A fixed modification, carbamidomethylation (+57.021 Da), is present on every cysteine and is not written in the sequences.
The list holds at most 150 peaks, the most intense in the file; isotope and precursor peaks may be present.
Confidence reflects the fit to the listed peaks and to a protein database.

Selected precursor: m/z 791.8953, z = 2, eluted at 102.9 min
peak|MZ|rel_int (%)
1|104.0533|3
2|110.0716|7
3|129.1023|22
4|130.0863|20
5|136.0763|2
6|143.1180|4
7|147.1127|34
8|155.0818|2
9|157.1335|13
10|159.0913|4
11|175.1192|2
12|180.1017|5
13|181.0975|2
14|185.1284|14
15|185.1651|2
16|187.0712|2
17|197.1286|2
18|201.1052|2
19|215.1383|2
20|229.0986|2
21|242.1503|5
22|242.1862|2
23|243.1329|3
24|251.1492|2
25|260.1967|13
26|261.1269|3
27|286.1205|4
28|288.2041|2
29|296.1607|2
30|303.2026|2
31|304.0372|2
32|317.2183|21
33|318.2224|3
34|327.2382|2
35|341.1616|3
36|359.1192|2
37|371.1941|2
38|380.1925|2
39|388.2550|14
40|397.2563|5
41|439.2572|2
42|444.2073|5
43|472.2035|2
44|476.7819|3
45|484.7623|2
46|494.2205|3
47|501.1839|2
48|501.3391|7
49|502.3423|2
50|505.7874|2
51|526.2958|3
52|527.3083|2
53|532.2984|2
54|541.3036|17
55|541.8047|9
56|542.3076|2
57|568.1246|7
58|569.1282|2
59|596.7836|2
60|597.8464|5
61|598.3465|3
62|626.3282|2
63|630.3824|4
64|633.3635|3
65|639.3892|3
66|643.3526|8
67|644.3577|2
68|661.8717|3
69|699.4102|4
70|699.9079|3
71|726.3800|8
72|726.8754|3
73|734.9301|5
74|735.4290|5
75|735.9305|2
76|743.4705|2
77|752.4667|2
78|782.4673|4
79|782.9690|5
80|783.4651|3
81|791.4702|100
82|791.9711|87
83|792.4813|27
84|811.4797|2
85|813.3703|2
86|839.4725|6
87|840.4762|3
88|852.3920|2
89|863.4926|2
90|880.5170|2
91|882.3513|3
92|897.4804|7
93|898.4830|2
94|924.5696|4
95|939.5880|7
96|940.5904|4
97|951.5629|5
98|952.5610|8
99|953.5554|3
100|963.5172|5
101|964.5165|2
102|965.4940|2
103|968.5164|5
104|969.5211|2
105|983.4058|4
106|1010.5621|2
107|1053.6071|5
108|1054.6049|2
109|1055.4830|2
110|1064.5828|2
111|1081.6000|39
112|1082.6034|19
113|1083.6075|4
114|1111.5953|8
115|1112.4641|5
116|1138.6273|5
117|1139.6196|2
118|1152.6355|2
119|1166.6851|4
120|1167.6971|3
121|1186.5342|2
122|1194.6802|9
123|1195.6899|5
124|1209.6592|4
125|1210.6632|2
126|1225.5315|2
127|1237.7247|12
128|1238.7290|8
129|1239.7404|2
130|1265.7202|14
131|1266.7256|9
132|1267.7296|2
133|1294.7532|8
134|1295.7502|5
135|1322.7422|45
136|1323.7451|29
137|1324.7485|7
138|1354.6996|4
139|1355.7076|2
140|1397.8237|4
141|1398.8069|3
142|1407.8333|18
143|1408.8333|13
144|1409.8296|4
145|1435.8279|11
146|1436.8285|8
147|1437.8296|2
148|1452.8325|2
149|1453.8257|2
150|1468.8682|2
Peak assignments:
147.1127 y_1 +K
260.1967 y_2 +I
397.2563 y_3 +H
526.2958 y_4 +E
639.3892 y_5 +L
752.4667 y_6 +L
880.5170 y_7 +Q
951.5629 y_8 +A
1111.5953 y_9 +C
1354.6996 y_11 +GW
726.3800 y_12++ +P
229.0986 b_2 +MP
286.1205 b_3 +G
472.2035 b_4 +W
1186.5342 b_10
129.1023 y_1-H2O
130.0863 y_1-NH3
242.1862 y_2-H2O
863.4926 y_7-NH3
201.1052 a_2
444.2073 a_4
341.1616 int. PGW
380.1925 int. LEH
104.0533 immonium M
110.0716 immonium H
159.0913 immonium W
726.8754 y_12++ M+1
1355.7076 y_11 M+1
Candidates: {"MPGWCAQLLEHIK": "99%"}
Modified residues: only the fixed ones; Formula: C71H111N19O18S2; Monoisotopic mass: 1581.7796 Da; Share of listed intensity explained: 16%; Cleavages seen: 12 of 12; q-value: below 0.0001; Protein match: Citrate synthase (gltA, A0AAI8ML63); Position in protein: 399-411; Species: Helicobacter cinaedi; Observed mass: 1581.776 Da

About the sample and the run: The origin of the sample is Helicobacter cinaedi CCUG 18818 = ATCC BAA-847. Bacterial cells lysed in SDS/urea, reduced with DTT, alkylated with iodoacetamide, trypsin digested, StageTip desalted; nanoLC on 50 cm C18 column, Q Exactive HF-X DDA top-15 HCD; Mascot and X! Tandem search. The sample: strain: ATCC BAA-847. Peptides were produced with trypsin as the protease.